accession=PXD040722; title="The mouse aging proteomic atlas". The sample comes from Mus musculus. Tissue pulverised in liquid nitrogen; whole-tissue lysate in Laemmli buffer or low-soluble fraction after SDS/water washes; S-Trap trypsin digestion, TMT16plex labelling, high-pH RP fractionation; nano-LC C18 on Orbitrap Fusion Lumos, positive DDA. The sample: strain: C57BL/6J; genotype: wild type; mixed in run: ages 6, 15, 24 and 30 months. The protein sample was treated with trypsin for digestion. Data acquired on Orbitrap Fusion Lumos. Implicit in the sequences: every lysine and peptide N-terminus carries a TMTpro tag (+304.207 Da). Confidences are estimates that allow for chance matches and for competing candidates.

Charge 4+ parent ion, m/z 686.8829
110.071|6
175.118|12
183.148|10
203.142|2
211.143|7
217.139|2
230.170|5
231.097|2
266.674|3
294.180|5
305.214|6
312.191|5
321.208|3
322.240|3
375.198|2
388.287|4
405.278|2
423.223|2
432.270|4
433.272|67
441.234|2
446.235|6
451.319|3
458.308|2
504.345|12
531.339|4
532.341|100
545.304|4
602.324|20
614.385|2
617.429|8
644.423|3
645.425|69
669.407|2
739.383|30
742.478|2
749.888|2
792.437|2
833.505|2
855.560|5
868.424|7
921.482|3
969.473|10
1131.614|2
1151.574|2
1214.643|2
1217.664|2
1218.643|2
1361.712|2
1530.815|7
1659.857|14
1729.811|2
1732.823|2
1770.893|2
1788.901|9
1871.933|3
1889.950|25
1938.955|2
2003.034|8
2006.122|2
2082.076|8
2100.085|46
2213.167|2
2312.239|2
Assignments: y1 +R at 175.118, y3 +AE at 375.198, y4 +A at 446.235, y5 +V at 545.304, y6 +G at 602.324, y7 +H at 739.383, y8 +E at 868.424, y9 +T at 969.473, y11 +EK at 1530.815, y12 +E at 1659.857, y13 +E at 1788.901, y14 +T at 1889.950, y15 +L at 2003.034, y16 +P at 2100.085, y17 +I at 2213.167, y18 +V at 2312.239, b1 +Q at 433.272, b2 +V at 532.341, b3 +I at 645.425, b4 +P at 742.478, b5 +L at 855.560, b12 at 2006.122, y13-H2O at 1770.893, y14-H2O at 1871.933, y16-H2O at 2082.076, a1 at 405.278, a2 at 504.345, a3 at 617.429, int(IP-CO) at 183.148, int(IP) at 211.143, int(TE) at 231.097, int(PLT-H2O) at 294.180, int(PLT) at 312.191, int(PLTE) at 441.234, int(EEKT) at 792.437, imm. H at 110.071, whole tag at 305.214
Leading candidate: QVIPLTEEEKTEHGVAAER (confidence 99%)
Explained intensity: 89%; Backbone bonds with an ion: 16 of 18; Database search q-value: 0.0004; Protein: Acyl-coenzyme A thioesterase 11 (Acot11, Q8VHQ9); Organism: Mus musculus; Precursor neutral mass: 2743.502 Da; Order not fixed by the main ion series: E9-K10, A17-E18